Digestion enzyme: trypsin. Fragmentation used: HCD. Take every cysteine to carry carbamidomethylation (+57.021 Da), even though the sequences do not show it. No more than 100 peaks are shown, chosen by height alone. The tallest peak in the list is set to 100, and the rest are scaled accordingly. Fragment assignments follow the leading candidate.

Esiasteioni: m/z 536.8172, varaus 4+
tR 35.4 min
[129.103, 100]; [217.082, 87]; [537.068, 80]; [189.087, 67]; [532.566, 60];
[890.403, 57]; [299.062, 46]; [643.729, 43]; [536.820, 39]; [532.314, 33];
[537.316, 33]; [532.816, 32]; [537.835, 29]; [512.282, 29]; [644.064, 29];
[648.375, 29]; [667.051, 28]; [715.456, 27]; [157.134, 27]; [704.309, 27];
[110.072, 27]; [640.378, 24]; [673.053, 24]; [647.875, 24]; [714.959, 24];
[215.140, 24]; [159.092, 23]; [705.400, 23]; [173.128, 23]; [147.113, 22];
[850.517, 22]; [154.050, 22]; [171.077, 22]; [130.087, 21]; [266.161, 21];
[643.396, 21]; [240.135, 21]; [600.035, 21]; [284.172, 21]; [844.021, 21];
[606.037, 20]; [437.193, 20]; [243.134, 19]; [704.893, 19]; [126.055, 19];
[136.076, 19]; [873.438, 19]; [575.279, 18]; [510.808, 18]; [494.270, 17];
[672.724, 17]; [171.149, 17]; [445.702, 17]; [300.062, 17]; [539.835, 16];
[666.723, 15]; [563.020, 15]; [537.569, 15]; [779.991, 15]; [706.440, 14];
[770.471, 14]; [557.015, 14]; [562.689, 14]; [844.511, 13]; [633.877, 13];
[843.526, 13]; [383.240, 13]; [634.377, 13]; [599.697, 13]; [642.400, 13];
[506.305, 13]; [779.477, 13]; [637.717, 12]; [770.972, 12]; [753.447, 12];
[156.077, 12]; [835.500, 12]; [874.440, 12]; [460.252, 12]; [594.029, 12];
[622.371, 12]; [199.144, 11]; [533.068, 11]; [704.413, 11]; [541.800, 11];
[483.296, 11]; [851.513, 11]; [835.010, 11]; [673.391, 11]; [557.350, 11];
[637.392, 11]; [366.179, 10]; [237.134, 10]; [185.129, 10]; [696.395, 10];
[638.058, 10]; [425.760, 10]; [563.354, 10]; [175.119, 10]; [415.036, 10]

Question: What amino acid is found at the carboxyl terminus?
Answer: Lysine (K).

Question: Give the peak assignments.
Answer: 129.103 -> y1-18 | 217.082 -> b2 | 537.068 -> p(4+) isotope | 189.087 -> a2 | 532.566 -> p-17(4+) | 643.729 -> y16(3+) isotope | 536.820 -> p(4+) | 532.314 -> p-18(4+) | 537.316 -> p(4+) 2nd isotope | 532.816 -> p-17(4+) isotope | 512.282 -> y4 | 644.064 -> y16(3+) 2nd isotope | 648.375 -> b11(2+) isotope | 715.456 -> y12(2+) isotope | 110.072 -> imm. H | 640.378 -> y5 | 647.875 -> b11(2+) | 714.959 -> y12(2+) | 147.113 -> y1 | 850.517 -> y7 | 130.087 -> y1-17 | 266.161 -> y2-18 | 643.396 -> y16(3+) | 284.172 -> y2 | 844.021 -> y14(2+) isotope | 494.270 -> y4-18 | 666.723 -> b17(3+) | 563.020 -> y14(3+) isotope | 537.569 -> p(4+) 3rd isotope | 706.440 -> y12-17(2+) | 770.471 -> y13-18(2+) | 562.689 -> y14(3+) | 843.526 -> y14(2+) | 383.240 -> y3 | 779.477 -> y13(2+) | 770.972 -> y13-18(2+) isotope | 622.371 -> y5-18 | 533.068 -> p-17(4+) 2nd isotope | 704.413 -> int. PLKEVH | 541.800 -> b9(2+) | 851.513 -> y7 isotope | 835.010 -> y14-17(2+) | 366.179 -> int. EVH | 696.395 -> b12(2+) | 425.760 -> y7(2+) | 563.354 -> y14(3+) 2nd isotope

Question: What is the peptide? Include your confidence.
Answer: SELEKEPLRVIPLKEVHK
Match confidence: 0.99

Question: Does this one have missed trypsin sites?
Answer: 3 left uncut: after K5, R9 and K14.